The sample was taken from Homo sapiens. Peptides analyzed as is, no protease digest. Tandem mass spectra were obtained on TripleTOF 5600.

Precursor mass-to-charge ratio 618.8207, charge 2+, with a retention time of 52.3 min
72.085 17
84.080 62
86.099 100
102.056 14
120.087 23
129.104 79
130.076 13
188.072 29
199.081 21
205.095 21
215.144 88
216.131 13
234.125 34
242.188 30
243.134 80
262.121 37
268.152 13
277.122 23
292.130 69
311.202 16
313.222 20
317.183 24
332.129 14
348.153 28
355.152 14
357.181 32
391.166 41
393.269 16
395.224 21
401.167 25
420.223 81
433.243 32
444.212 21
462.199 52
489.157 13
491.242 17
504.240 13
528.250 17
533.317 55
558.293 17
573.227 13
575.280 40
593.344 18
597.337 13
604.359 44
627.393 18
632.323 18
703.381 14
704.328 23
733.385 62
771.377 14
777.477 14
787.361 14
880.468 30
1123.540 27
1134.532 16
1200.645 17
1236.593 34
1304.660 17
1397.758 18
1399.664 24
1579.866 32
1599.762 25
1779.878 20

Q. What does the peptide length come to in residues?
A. 10 residues long.

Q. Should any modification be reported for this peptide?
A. No, none to report.

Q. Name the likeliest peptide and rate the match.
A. IENFEALKSW
Match confidence: 0.99

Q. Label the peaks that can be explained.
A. immonium L/I (86.099), y3 (420.223), b2 (243.134), y2 (292.130), immonium K-17 (84.080), y6 (733.385), y4 (533.317), internal-NFEA (462.199), b3 (357.181), y7 (880.468), internal-FEA (348.153), y9 (1123.540), b6 (704.328), y1 (205.095), internal-ALK (313.222), immonium E (102.056), b4 (504.240)